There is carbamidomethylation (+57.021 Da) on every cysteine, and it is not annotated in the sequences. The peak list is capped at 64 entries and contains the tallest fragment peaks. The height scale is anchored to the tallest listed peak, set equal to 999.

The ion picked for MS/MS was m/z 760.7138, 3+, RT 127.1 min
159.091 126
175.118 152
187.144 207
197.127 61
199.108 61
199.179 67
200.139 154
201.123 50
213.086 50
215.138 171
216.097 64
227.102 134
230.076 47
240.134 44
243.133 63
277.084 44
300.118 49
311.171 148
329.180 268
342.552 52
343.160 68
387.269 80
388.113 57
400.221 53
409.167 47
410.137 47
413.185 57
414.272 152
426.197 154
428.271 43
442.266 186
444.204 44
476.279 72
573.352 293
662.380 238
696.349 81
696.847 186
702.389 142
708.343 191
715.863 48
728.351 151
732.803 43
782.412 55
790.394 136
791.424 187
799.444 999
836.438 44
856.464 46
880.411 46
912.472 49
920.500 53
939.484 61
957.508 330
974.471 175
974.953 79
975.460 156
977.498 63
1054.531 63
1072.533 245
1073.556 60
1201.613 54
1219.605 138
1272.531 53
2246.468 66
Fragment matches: y1 +R = 175.118 | y3 +IV = 387.269 | y4 +W = 573.352 | y5 +E = 702.389 | y6 +P = 799.444 | y6(2+) = 400.221 | y8 +GT = 957.508 | y9 +D = 1072.533 | y10 +F = 1219.605 | b2 +LT = 215.138 | b3 +N = 329.180 | b4 +I = 442.266 | y6-NH3 = 782.412 | y9-H2O = 1054.531 | b2-H2O = 197.127 | b3-H2O = 311.171 | a2 = 187.144 | a4 = 414.272 | int TP = 199.108 | int TN = 216.097 | int PE = 227.102 | int EM[+15.9949] = 277.084 | int M[+15.9949]FD = 410.137 | W immonium = 159.091
Top hit: LTNIITEEM[+15.9949]FDGTPEWIVR - very strong, 99%
Chemical formula: C102H158N24O33S; Theoretical neutral mass: 2279.1144 Da; Share of listed intensity explained: 56%; Backbone bonds with an ion: 11 of 18; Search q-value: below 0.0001; Organism: Mytilus edulis; Order not fixed by the main ion series: L1-T2, I5-M9, G12-T13, I17-V18

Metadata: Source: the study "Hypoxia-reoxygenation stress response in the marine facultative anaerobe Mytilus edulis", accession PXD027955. Sample from Mytilus edulis. Recorded for this sample: material: digestive gland mitochondria; extract: phosphoprotein enrichment; treatment: normoxic control. Digestion was done with trypsin. Spectra from Q Exactive.